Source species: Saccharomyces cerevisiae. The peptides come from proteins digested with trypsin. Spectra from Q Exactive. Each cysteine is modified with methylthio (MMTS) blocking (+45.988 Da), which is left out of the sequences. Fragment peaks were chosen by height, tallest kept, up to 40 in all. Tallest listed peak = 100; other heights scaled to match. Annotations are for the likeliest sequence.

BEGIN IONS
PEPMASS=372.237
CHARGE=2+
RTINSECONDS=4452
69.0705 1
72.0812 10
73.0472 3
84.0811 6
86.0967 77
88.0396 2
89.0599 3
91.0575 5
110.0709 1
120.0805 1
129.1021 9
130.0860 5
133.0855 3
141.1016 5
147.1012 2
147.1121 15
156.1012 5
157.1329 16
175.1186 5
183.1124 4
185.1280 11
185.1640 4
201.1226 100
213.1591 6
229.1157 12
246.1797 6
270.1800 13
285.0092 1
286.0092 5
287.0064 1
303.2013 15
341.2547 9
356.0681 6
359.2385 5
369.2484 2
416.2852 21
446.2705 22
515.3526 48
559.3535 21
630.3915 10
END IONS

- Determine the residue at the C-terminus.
  Lysine, i.e. K.

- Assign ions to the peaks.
  147.1121 -> y1 +K | 246.1797 -> y2 +V | 303.2013 -> y3 +G | 416.2852 -> y4 +L | 515.3526 -> y5 +V | 229.1157 -> b2 +DI | 129.1021 -> y1-H2O | 130.0860 -> y1-NH3 | 88.0396 -> a1 | 201.1226 -> a2 | 185.1640 -> internal IV-CO | 213.1591 -> internal IV | 270.1800 -> internal VLG | 369.2484 -> internal VLGV | 72.0812 -> immonium V | 84.0811 -> immonium K-NH3 | 86.0967 -> immonium L/I

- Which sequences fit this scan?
  DIVLGVK - almost certain

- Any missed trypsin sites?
  Missed cleavages: none.